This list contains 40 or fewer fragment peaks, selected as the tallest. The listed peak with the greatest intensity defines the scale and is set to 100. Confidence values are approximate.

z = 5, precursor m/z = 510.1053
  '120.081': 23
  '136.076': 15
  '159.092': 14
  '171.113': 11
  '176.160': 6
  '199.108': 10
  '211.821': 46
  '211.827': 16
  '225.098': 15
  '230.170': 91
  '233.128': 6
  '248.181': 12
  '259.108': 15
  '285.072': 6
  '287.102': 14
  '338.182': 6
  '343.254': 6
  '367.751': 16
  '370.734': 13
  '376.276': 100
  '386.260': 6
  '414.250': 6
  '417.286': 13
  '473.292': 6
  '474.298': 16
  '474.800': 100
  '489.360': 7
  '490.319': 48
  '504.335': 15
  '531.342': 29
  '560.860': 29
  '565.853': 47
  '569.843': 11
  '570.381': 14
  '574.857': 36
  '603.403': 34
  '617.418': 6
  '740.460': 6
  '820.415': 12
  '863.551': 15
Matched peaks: 376.276: y1 +K[TMT6plex], 490.319: y2 +N, 603.403: y3 +I, 740.460: y4 +H, 370.734: y4++, 414.250: y5++ +S, 569.843: y8++ +PTI, 367.751: b2++ +[TMT6plex]-FK[TMT6plex], 417.286: b3++ +V, 474.800: b4++ +D, 531.342: b5++ +L, 574.857: b6++ +S, 473.292: y2-NH3, 565.853: b6-H2O++, 171.113: int. PT-CO, 199.108: int. PT, 225.098: int. SH, 338.182: int. ISH, 120.081: Imm-F, 136.076: Imm-Y, 230.170: tag ion
Rank 1: [TMT6plex]-FK[TMT6plex]VDLSPYPTISHINK[TMT6plex] (99%)
Chemical formula: C111[13C]12H195N24[15N]3O30; Monoisotopic mass: 2545.4877 Da; Precursor error: +1.0 ppm; Bond coverage: 11 of 15; Neutral mass: 2545.490 Da; Residues the ladder does not order: F1-K2, P7-Y8, P9-I11

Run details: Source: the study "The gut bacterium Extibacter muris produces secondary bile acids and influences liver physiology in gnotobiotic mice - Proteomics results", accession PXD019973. Sampled organism(s): Mus musculus. The sample: material: liver. The digest was prepared with trypsin. Mass spectrometer: Q Exactive HF.